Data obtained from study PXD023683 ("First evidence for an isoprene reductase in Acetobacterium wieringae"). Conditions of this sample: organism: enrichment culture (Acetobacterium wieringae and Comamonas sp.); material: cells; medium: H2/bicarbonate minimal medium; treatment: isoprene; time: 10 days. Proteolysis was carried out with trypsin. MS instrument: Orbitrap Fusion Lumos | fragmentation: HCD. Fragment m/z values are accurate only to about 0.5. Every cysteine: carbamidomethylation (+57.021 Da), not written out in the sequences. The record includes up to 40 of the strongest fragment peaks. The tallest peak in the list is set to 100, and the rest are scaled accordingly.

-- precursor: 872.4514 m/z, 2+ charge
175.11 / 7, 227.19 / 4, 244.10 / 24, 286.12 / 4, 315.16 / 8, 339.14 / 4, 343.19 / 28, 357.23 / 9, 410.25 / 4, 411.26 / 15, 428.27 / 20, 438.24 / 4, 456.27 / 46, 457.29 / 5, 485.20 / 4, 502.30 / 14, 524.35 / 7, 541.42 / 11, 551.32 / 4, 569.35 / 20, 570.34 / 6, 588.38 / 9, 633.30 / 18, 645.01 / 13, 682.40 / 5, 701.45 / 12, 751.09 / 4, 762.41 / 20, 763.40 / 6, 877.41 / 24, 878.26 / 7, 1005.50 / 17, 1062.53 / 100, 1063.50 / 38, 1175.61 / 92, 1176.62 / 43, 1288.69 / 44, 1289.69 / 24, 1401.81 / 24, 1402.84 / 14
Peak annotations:
175.11	y1 +R
502.30	y4 +PTE
633.30	y5 +M
762.41	y6 +E
877.41	y7 +D
1005.50	y8 +K
1062.53	y9 +G
1175.61	y10 +L
588.38	y10^2
1288.69	y11 +I
645.01	y11^2
1401.81	y12 +L
701.45	y12^2
751.09	y13^2 +V
244.10	b3 +GGE
343.19	b4 +V
456.27	b5 +L
569.35	b6 +I
682.40	b7 +L
286.12	y2-H2O
485.20	y4-NH3
227.19	b3-NH3
438.24	b5-H2O
551.32	b6-H2O
315.16	a4
428.27	a5
541.42	a6
457.29	b5 M+1
570.34	b6 M+1
763.40	y6 M+1
878.26	y7 M+1
1063.50	y9 M+1
1176.62	y10 M+1
1289.69	y11 M+1
1402.84	y12 M+1
Sequence: GGEVLILGKDEMPTER, probability 99%
Chemical formula: C74H126N20O26S | Calculated monoisotopic mass: 1742.8873 Da | Observed mass: 1742.888 Da | Order taken from the database: G1-E3, P13-E15